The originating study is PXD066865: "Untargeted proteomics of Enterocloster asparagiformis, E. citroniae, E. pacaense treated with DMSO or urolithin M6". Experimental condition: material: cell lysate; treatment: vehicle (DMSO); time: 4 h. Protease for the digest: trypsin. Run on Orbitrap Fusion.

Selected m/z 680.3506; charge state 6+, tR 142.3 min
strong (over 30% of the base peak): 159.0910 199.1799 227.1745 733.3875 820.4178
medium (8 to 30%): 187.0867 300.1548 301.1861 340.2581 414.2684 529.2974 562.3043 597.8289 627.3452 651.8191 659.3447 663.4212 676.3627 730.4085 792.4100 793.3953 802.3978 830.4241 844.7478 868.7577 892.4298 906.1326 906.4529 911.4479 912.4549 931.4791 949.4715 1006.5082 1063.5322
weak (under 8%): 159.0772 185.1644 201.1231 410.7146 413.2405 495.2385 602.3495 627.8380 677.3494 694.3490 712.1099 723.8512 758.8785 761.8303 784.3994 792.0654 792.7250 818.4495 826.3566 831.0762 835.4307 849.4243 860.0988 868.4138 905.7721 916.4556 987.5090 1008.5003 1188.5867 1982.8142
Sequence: LLLPVDHVEGKEFSNETEHKVVDVIDAGWSGFDIGPK
Reliability: 90%
Chemical formula: C185H282N46O58
Calculated mass: 4076.0531 Da
Error: +1.7 ppm
Intensity explained: 57%
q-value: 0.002
Organism: Enterocloster citroniae
Neutral mass: 4076.060 Da
Order not fixed by the main ion series: P4-E12, F13-A27, G35-K37
Interpreted peaks: 820.4178 y_8; 733.3875 y_7; 199.1799 a_2; 227.1745 b_2; 159.0910 imm(W); 730.4085 b_13-H2O++; 676.3627 y_6; 414.2684 y_4; 301.1861 y_3; 340.2581 b_3; 529.2974 y_5; 1006.5082 y_9; 1063.5322 y_10; 659.3447 y_6-NH3; 802.3978 y_8-H2O; 300.1548 int(IDA); 413.2405 int(VVDV); 495.2385 y_9-NH3++; 916.4556 y_25+++; 410.7146 y_8++; 677.3494 precursor-H2O^6